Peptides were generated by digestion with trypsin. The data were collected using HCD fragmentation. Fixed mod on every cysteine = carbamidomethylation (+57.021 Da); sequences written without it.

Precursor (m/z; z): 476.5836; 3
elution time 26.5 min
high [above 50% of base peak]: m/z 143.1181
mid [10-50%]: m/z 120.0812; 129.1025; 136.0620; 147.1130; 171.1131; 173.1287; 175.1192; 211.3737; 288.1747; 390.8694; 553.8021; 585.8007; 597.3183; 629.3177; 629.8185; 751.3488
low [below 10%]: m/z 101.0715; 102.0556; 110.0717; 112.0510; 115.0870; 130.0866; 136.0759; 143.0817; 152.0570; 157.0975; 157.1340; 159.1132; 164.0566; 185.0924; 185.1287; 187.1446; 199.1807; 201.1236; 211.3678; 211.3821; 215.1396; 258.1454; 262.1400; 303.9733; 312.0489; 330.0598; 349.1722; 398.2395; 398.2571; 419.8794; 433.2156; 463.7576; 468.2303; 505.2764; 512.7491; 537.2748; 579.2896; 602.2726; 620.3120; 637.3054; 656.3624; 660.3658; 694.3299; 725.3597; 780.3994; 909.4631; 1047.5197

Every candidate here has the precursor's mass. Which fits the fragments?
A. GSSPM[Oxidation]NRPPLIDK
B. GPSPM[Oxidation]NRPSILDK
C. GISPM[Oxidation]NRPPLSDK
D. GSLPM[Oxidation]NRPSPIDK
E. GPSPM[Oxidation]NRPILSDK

C (GISPM[Oxidation]NRPPLSDK). Matched b and y fragment ions: 2 for A, 3 for B, 10 for C, 7 for D and 4 for E.

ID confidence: 99%
Matched peaks:
129.1025 → y1-H2O
130.0866 → y1-NH3
143.1181 → a2
147.1130 → y1
171.1131 → b2
258.1454 → b3
262.1400 → y2
349.1722 → y3
390.8694 → y10+++
419.8794 → y11+++
463.7576 → y8++
505.2764 → y9-CH4SO++
537.2748 → y9++
553.8021 → y10-CH4SO++
585.8007 → y10++
597.3183 → y11-CH4SO++
620.3120 → y11-H2O++
629.3177 → y11++
629.8185 → y11++ 13C
656.3624 → y6